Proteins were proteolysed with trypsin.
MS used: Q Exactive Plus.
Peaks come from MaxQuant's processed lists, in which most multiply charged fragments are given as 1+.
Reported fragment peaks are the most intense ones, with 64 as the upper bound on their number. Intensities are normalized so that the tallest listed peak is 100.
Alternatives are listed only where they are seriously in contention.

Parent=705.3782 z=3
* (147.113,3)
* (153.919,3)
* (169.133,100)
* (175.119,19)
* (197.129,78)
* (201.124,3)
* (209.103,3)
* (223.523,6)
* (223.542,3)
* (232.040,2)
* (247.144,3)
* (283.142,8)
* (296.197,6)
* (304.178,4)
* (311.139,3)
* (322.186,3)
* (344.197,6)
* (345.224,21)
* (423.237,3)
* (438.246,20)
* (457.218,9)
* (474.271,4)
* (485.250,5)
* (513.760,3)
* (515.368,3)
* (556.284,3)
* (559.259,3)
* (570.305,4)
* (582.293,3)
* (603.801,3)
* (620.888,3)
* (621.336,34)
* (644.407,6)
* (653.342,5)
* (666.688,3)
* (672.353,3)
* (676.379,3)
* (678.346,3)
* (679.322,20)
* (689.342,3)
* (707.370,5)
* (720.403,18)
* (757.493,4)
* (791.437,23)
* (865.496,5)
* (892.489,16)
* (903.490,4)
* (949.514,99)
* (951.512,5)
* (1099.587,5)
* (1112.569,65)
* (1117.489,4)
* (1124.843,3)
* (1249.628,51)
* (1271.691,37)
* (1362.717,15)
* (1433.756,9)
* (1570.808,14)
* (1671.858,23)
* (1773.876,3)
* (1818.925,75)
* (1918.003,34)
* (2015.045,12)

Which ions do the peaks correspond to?
a2	169.133
y1	175.119
b2	197.129
internal-HA	209.103
internal-VF	247.144
b3	296.197
internal-HAL	322.186
internal-PVF	344.197
y3	345.224
internal-THAL	423.237
internal-FTHA	457.218
y4	474.271
internal-VFTH	485.250
y5	621.336
b12-H2O 2+	653.342
y18 3+	672.353
y6	720.403
y7	791.437
b8	865.496
y8	892.489
y9	949.514
y10	1112.569
y11	1249.628
y12	1362.717
y13	1433.756
y14	1570.808
y15	1671.858
y16	1818.925
y17	1918.003
y18	2015.045

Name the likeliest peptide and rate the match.
* VPVFTHALHYGTAVFEGIR | 0.99